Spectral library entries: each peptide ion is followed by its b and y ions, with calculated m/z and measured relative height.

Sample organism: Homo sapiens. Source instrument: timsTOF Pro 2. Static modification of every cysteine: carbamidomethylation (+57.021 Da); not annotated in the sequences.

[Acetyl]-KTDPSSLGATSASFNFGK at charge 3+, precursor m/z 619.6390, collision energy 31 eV
386.20 551 b7^2
429.21 536 y8^2
450.23 609 b9^2
479.74 673 y9^2
500.75 999 b10^2
571.27 409 b5
623.30 107 b13^2
857.42 380 y8
899.45 327 b9
958.46 609 y9
1000.49 317 b10
1087.53 97 b11

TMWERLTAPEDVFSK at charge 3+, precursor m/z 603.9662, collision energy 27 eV
233.10 372 b2
411.21 999 y7^2
419.17 190 b3
446.72 372 y8^2
459.73 670 b7^2
495.25 351 b8^2
543.77 516 b9^2
595.31 279 y5
631.84 175 y11^2
696.36 462 y12^2
724.35 218 y6
789.40 927 y13^2
817.40 322 b6
821.40 748 y7
892.44 68 y8
918.45 236 b7
989.49 311 b8
993.49 158 y9
1330.61 254 b11

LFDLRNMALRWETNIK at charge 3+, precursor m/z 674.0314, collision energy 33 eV
374.24 473 y3
376.19 999 b3
475.29 473 y4
615.84 661 b10^2
645.37 481 b5
790.41 691 y6
822.95 901 y13^2
823.93 533 b13^2
880.95 811 b14^2
937.49 601 b15^2
946.51 766 y7
954.00 631 y15^2
961.49 75 b8
1059.59 721 y8
1074.58 451 b9

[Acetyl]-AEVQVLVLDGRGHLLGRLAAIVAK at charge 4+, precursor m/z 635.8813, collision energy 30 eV
243.10 682 b2
317.22 449 y3
342.17 999 b3
449.80 550 y9^2
470.22 379 b4
569.29 590 b5
572.38 409 y6
631.41 414 y12^2
682.38 731 b6
685.46 238 y7
708.88 299 b13^2
766.48 594 y15^2
781.45 229 b7
823.99 299 y16^2
880.54 400 y17^2
898.58 233 y9
930.07 537 y18^2
986.61 233 y19^2
1036.15 326 y20^2

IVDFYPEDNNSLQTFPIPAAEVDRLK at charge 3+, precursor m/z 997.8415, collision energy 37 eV
213.16 479 b2
328.19 260 b3
475.26 329 b4
604.85 410 y11^2
638.32 999 b5
678.39 882 y12^2
728.91 380 y13^2
792.94 553 y14^2
901.51 304 y8
998.56 329 y9
1093.48 150 b9
1111.65 241 y10
1177.60 457 y21^2
1259.13 326 y22^2
1332.67 245 y23^2
1390.18 165 y24^2

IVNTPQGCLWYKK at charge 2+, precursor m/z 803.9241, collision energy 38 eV
428.25 718 b4
624.35 562 y4
653.36 999 b6
710.38 577 b7
737.43 67 y5
954.49 274 y7
1179.60 392 y9
1280.65 67 y10
1394.69 340 y11

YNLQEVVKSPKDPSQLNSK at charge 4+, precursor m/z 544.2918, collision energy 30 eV
234.14 404 y2
278.11 466 b2
348.19 697 y3
387.21 599 y7^2
391.20 546 b3
461.27 271 y4
531.28 515 b9^2
557.30 102 y10^2
589.33 533 y5
600.81 999 y11^2
664.86 280 y12^2
676.36 431 y6
701.37 400 b12^2
714.40 586 y13^2
747.37 306 b6
763.93 369 y14^2
773.42 497 y7
828.45 515 y15^2
888.44 222 y8
892.48 329 y16^2
1113.59 306 y10
1200.62 120 y11

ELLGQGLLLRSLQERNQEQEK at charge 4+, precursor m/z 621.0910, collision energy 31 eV
243.13 999 b2
413.24 605 b4
829.43 648 y13^2
971.03 780 y16^2
1035.06 868 y17^2

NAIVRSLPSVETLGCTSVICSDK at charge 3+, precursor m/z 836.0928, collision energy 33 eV
349.17 362 y3
377.73 483 b7^2
469.77 517 b9^2
509.20 999 y4
519.31 565 b10^2
535.24 613 y9^2
563.75 632 y10^2
583.83 584 b11^2
620.29 584 y11^2
622.29 579 y5
634.35 975 b12^2
670.81 627 y12^2
690.90 579 b13^2
719.41 449 b14^2
721.35 594 y6
735.33 603 y13^2
754.46 816 b7
799.42 463 b15^2
808.39 676 y7
849.95 652 b16^2
876.91 642 y16^2
909.43 893 y8
938.54 343 b9
943.00 285 b18^2
999.54 420 b19^2
1037.61 483 b10
1055.02 463 y19^2
1069.47 608 y9
1079.55 372 b20^2
1126.49 671 y10
1161.10 400 y21^2
1166.65 415 b11
1180.58 208 b22^2
1239.57 256 y11
1267.70 352 b12
1340.62 304 y12
1380.78 208 b13
1437.81 222 b14
1469.66 116 y13

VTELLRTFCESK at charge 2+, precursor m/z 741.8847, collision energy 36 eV
234.14 555 y2
523.22 914 y4
927.44 623 y7
960.55 393 b8
1040.52 999 y8
1120.58 435 b9
1249.62 171 b10
1282.65 367 y10
1383.69 341 y11

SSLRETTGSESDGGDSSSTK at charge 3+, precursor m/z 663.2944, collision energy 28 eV
288.16 541 b3
416.71 999 b8^2
422.22 516 y4
427.18 883 y9^2
509.26 651 y5
524.75 722 b10^2
568.26 806 b11^2
625.78 683 b12^2
674.35 232 b6
681.30 406 y7
738.33 342 y8
775.39 632 b7
853.35 593 y9
919.45 554 b9
940.39 516 y10
1048.49 374 b10
1069.43 412 y11

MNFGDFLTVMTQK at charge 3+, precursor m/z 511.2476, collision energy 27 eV
376.22 647 y3
507.26 714 y4
565.21 400 b5
606.33 566 y5
707.38 999 y6
712.28 147 b6
820.46 200 y7

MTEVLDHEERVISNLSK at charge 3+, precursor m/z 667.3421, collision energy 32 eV
233.10 367 b2
362.14 931 b3
461.21 384 b4
461.27 418 y4
523.30 649 y9^2
548.30 517 y5
574.29 166 b5
620.78 580 b10^2
656.35 692 y11^2
661.39 320 y6
670.32 188 b11^2
713.87 632 y12^2
760.46 175 y7
770.41 999 y13^2
819.94 397 y14^2
826.38 175 b7
827.40 380 b14^2
883.94 380 b15^2
884.47 393 y15^2
934.99 295 y16^2
1045.60 141 y9
1084.46 341 b9

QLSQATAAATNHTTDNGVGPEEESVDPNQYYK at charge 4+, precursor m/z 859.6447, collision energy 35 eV
242.15 419 b2
473.24 290 y3
621.79 486 y10^2
629.33 635 b6
771.40 999 b8
799.35 945 y13^2
812.39 513 y6
813.38 884 b16^2
841.89 432 b17^2
919.93 702 b19^2
927.42 661 y7
1026.49 554 y8
1113.52 391 y9
1242.56 398 y10